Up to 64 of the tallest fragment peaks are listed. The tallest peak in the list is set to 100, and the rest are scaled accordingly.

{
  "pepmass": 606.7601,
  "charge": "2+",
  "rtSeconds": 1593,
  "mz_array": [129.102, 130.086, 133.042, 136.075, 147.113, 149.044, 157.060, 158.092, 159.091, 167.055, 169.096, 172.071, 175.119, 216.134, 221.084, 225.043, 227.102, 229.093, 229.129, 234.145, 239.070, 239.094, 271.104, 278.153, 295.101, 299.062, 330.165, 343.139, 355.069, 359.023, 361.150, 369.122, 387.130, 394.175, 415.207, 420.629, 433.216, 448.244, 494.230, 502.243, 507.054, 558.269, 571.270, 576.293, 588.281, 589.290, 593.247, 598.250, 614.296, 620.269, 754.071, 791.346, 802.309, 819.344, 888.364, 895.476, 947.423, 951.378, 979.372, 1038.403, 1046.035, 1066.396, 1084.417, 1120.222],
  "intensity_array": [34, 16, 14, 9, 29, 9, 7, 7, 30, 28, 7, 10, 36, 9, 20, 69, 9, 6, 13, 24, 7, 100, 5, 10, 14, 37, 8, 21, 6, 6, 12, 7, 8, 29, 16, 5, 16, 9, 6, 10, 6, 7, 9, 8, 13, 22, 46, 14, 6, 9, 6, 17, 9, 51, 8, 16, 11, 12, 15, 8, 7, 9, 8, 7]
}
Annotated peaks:
147.113: y1
234.145: y2
394.175: y3
620.269: y5
433.216: b3
593.247: b4
819.344: b6
979.372: b7
1066.396: b8
129.102: y1-H2O
130.086: y1-NH3
216.134: y2-H2O
1038.403: y8-H2O
415.207: b3-H2O
802.309: b6-NH3
791.346: a6
951.378: a7
598.250: parent-NH3^2
369.122: internal EC[Carbamidomethyl]P-H2O
387.130: internal EC[Carbamidomethyl]P
133.042: imm C(cam)
Candidate sequences:
1. RFEC[Carbamidomethyl]PEC[Carbamidomethyl]SK [99%]
PTMs: carbamidomethylation on C4 and carbamidomethylation on C7; Formula: C49H77N15O17S2; Calculated monoisotopic mass: 1211.5063 Da; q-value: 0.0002; Protein: Transcription factor Sp4 (SP4, Q02446); Residues: 706-714; Neutral mass: 1211.506 Da; Order taken from the database: R1-E3, P5-E6

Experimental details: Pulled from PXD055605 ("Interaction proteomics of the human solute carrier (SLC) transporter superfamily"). The sample derives from Homo sapiens. The protease here was trypsin. These are HCD spectra acquired on Q Exactive.